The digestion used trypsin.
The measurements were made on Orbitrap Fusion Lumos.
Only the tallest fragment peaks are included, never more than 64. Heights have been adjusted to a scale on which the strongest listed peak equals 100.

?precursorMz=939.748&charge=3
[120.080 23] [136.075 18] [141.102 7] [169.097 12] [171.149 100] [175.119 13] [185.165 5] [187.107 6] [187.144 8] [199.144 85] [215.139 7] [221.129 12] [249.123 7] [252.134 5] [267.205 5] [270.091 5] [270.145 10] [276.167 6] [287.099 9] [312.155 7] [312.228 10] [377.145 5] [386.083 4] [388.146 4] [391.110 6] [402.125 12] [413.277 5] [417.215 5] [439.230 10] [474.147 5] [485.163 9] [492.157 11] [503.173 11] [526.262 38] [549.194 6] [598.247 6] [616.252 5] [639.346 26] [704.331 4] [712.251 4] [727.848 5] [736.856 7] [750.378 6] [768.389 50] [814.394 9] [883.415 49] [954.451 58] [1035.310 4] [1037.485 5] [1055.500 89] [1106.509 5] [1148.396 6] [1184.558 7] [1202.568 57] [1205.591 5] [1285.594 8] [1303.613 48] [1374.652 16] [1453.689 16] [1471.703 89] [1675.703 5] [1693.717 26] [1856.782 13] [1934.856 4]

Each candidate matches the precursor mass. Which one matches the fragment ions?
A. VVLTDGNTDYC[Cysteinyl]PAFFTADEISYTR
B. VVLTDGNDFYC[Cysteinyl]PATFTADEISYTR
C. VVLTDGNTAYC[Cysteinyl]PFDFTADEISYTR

Answer B: VVLTDGNDFYC[Cysteinyl]PATFTADEISYTR.

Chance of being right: 90%
Peak annotations: F immonium at 120.080, Y immonium at 136.075, PA-CO internal at 141.102, PA internal at 169.097, a2 at 171.149, y1 at 175.119, LT-CO internal at 187.144, b2 at 199.144, LT internal at 215.139, TF-CO internal at 221.129, TF internal at 249.123, PAT-H2O internal at 252.134, PAT internal at 270.145, y2 at 276.167, DGN internal at 287.099, b3 at 312.228, NDF internal at 377.145, YC[Cysteinyl] internal at 386.083, TDGN internal at 388.146, C[Cysteinyl]PA internal at 391.110, DGND internal at 402.125, b4 at 413.277, PATF internal at 417.215, y3 at 439.230, C[Cysteinyl]PAT internal at 492.157, y4 at 526.262, y5 at 639.346, y13-NH3 2+ at 727.848, y6-H2O at 750.378, y6 at 768.389, b8 at 814.394, y7 at 883.415, y8 at 954.451, y9-H2O at 1037.485, y9 at 1055.500, b10-H2O at 1106.509, y10-H2O at 1184.558, y10 at 1202.568, y11-H2O at 1285.594, y11 at 1303.613, y12 at 1374.652, y13-H2O at 1453.689, y13 at 1471.703, y14-H2O at 1675.703, y14 at 1693.717, y15 at 1856.782